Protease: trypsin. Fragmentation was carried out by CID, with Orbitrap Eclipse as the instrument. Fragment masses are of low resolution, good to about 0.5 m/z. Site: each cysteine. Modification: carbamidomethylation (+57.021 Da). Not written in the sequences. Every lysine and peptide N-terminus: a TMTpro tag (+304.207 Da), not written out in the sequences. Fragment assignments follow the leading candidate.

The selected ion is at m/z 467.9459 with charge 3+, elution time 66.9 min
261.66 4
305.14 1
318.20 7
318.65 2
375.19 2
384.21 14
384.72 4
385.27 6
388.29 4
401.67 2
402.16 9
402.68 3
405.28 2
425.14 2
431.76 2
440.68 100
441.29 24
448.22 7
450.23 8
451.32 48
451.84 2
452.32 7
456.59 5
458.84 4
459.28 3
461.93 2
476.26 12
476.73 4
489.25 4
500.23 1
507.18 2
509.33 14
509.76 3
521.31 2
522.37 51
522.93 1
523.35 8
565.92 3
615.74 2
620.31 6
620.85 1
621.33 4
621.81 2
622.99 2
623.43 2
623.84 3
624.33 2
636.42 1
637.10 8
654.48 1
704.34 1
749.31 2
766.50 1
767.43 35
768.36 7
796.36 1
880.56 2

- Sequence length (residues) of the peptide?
  Residue count: 7.

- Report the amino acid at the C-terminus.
  Lysine, K.

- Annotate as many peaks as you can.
  451.32 (y(1)), 522.37 (y(2)), 620.31 (b(3)), 767.43 (b(4)), 384.21 (b(4)²⁺), 880.56 (b(5)), 440.68 (b(5)²⁺), 476.26 (b(6)²⁺), 768.36 (b(4) iso1)

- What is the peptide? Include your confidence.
  GEEFLAK, 0.98

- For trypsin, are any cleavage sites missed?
  None were missed.